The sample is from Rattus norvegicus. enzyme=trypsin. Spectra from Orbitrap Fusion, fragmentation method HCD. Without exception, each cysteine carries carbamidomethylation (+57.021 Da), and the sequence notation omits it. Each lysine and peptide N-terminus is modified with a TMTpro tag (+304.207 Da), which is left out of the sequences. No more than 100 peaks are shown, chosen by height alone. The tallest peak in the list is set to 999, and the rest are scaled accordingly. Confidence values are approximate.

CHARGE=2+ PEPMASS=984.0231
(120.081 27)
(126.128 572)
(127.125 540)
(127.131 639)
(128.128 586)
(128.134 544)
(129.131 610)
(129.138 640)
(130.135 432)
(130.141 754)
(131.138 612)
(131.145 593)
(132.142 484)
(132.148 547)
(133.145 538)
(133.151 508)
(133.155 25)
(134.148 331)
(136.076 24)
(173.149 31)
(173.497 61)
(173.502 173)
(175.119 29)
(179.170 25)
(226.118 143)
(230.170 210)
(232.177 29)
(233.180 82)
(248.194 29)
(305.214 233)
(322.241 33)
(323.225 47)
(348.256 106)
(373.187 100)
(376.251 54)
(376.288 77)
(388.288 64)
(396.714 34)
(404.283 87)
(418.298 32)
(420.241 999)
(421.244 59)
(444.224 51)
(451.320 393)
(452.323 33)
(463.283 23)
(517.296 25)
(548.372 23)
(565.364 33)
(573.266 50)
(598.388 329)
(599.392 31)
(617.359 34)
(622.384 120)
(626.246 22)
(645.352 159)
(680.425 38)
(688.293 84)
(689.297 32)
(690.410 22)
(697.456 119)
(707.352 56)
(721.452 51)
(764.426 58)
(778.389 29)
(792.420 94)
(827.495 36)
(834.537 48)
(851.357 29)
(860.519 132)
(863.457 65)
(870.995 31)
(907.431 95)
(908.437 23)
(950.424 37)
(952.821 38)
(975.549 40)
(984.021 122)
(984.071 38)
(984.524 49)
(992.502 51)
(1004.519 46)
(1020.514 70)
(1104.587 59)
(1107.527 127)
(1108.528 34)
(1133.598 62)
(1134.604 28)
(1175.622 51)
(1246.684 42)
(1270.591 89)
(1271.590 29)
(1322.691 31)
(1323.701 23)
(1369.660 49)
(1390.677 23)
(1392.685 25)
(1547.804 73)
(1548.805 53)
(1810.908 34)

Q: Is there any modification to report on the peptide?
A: Negative.

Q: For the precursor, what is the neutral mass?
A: 1966.032 Da, i.e. (m/z − 1.00728) × 2.

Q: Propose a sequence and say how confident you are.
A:
1. DPQFAEDYVFK: confident

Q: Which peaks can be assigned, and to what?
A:
  451.320 y1 +K
  598.388 y2 +F
  697.456 y3 +V
  860.519 y4 +Y
  975.549 y5 +D
  1104.587 y6 +E
  1175.622 y7 +A
  1322.691 y8 +F
  1547.804 y10 +PQ
  420.241 b1 +D
  517.296 b2 +P
  645.352 b3 +Q
  792.420 b4 +F
  863.457 b5 +A
  992.502 b6 +E
  1107.527 b7 +D
  1270.591 b8 +Y
  1369.660 b9 +V
  680.425 y3-NH3
  617.359 a3
  764.426 a4
  984.021 prec(2+)
  226.118 PQ internal
  373.187 PQF internal
  444.224 PQFA internal
  573.266 PQFAE internal
  688.293 PQFAED internal
  120.081 immonium F
  136.076 immonium Y
  305.214 intact tag
  126.128 reporter
  127.125 reporter
  127.131 reporter
  128.128 reporter
  128.134 reporter
  129.131 reporter
  129.138 reporter
  130.135 reporter
  130.141 reporter
  131.138 reporter
  131.145 reporter
  132.142 reporter
  132.148 reporter
  133.145 reporter
  133.151 reporter
  133.155 reporter
  134.148 reporter
  421.244 b1 13C
  452.323 y1 13C
  599.392 y2 13C
  689.297 PQFAED internal 13C
  984.524 prec(2+) 13C
  1108.528 b7 13C
  1271.590 b8 13C
  1323.701 y8 13C
  1548.805 y10 13C